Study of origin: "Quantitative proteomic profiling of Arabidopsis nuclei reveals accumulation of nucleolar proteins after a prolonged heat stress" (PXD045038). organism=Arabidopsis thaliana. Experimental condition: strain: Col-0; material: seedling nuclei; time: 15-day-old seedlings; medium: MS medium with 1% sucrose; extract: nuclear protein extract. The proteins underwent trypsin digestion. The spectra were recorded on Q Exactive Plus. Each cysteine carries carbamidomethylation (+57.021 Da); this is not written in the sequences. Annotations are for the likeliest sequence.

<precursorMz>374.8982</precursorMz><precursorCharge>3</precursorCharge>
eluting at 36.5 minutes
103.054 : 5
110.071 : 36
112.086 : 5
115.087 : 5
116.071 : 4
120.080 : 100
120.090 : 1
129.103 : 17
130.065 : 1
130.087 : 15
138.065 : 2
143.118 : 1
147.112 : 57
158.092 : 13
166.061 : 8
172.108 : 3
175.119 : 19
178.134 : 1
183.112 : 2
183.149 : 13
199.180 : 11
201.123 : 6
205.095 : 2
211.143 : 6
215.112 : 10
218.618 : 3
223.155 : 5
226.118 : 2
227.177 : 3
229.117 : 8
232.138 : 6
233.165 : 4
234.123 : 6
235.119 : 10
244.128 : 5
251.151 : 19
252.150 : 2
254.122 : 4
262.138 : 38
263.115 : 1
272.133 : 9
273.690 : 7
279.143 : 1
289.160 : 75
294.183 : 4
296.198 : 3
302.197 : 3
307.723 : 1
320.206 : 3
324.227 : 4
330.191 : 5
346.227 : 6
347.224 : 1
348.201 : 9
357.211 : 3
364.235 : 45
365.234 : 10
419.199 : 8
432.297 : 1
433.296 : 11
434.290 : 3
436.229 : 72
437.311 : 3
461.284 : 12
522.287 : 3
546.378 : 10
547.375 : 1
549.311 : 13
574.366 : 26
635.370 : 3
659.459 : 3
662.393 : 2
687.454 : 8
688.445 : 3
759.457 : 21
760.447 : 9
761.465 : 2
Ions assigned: 175.119 y1 +R | 232.138 y2 +G | 289.160 y3 +G | 436.229 y4 +F | 218.618 y4^2 | 549.311 y5 +L | 662.393 y6 +I | 759.457 y7 +P | 227.177 b2 +LL | 364.235 b3 +H | 461.284 b4 +P | 574.366 b5 +I | 687.454 b6 +L | 158.092 y1-17 | 215.112 y2-17 | 272.133 y3-17 | 419.199 y4-17 | 346.227 b3-18 | 199.180 a2 | 659.459 a6 | 183.149 PI-28 internal | 205.095 FG internal | 211.143 PI internal | 223.155 LH-28 internal | 235.119 HP internal | 251.151 LH internal | 324.227 PIL internal | 348.201 LHP internal | 110.071 immonium H | 112.086 immonium R-17 | 120.080 immonium F
Putative peptide: LLHPILFGGR (almost certain)
Modified residues: none
Elemental formula: C54H87N15O11
Calculated mass: 1121.6709 Da
Mass error: +1.6 ppm
Share of listed intensity explained: 66%
Backbone bonds with an ion: 8 of 9
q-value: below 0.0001
Measured neutral mass: 1121.673 Da
Stretches of unproven order: none